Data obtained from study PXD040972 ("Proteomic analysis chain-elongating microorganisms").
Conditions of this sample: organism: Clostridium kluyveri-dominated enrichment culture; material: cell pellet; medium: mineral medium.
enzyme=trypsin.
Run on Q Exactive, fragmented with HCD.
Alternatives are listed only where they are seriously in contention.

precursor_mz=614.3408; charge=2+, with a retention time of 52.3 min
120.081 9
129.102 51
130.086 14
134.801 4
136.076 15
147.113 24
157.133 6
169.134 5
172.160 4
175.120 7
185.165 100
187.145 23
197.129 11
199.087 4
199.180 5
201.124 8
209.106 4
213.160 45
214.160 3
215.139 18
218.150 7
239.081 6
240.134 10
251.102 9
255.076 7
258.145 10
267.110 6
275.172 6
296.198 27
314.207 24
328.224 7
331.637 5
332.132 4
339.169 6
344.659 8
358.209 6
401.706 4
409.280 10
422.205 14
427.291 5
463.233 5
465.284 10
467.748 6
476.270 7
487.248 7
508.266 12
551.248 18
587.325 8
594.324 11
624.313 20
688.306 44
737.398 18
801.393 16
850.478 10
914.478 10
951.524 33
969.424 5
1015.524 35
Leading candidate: LVTLLHEM(ox)QK (99%)
Modified residues: oxidation on M8
Calculated mass: 1226.6693 Da
Intensity explained: 80%
Neutral mass: 1226.667 Da
Order taken from the database: L1-V2
Peaks accounted for:
* 129.102 = y1-H2O
* 130.086 = y1-NH3
* 147.113 = y1
* 185.165 = a2
* 187.145 = internal-TL-CO
* 197.129 = internal-TL-H2O
* 201.124 = internal-VT
* 213.160 = b2
* 215.139 = internal-TL
* 258.145 = y2-NH3
* 267.110 = internal-HE
* 275.172 = y2
* 296.198 = b3-H2O
* 314.207 = b3
* 328.224 = internal-TLL
* 344.659 = y5^2
* 358.209 = y3-CH4SO
* 409.280 = b4-H2O
* 422.205 = y3
* 427.291 = b4
* 465.284 = internal-TLLH
* 476.270 = y8-CH4SO^2
* 487.248 = y4-CH4SO
* 508.266 = y8^2
* 551.248 = y4
* 624.313 = y5-CH4SO
* 688.306 = y5
* 737.398 = y6-CH4SO
* 801.393 = y6
* 850.478 = y7-CH4SO
* 914.478 = y7
* 951.524 = y8-CH4SO
* 1015.524 = y8